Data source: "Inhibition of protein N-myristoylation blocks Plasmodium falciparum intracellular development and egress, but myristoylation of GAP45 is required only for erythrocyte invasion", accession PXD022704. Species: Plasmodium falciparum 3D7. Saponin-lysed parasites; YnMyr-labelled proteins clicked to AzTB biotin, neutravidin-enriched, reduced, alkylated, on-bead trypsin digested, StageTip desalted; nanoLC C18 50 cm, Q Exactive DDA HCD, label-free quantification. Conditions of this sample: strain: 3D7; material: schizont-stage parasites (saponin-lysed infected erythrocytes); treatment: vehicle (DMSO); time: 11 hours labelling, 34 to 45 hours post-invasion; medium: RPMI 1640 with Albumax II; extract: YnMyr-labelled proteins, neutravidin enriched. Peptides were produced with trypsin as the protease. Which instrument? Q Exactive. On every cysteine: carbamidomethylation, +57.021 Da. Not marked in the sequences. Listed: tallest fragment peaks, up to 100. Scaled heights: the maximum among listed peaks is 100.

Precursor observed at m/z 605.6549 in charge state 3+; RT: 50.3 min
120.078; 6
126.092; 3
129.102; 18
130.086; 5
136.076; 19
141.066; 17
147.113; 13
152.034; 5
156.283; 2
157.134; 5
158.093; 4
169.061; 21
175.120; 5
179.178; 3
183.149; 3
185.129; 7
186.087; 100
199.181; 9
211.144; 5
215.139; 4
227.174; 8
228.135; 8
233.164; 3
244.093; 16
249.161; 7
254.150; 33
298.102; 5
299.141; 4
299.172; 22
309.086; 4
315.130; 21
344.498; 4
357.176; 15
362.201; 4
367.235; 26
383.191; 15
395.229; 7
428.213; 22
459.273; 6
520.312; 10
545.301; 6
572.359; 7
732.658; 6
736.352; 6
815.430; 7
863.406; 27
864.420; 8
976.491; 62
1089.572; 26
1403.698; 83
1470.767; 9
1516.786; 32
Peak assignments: {"147.113": "y1+", "863.406": "y7+", "976.491": "y8+", "1089.572": "y9+", "545.301": "y9++", "1403.698": "y12+", "1516.786": "y13+", "815.430": "y14++", "186.087": "b2+", "299.172": "b3+", "129.102": "y1-H2O+", "130.086": "y1-NH3+", "169.061": "b2-NH3+", "395.229": "b4-NH3+", "158.093": "a2+", "157.134": "LA-CO internal", "185.129": "LA internal", "199.181": "LL-CO internal", "227.174": "LL internal", "228.135": "NL internal", "244.093": "NE internal", "315.130": "ANE internal", "357.176": "NEI internal", "428.213": "LANE internal"}
Possible sequences:
1. ANLLANEIIEEENSKK	0.90
Modifications: none
Molecular formula: C77H131N21O29
Calculated mass: 1813.9422 Da
Mass error: +0.4 ppm
Intensity explained: 71%
Bond coverage: 7 of 15
Protein: Uncharacterized protein (PF3D7_0204200, Q8I665)
Position in protein: 255-270
Species: Plasmodium falciparum
Observed mass: 1813.943 Da
Order not shown by the fragments: A1-N2, A5-E7, E10-K15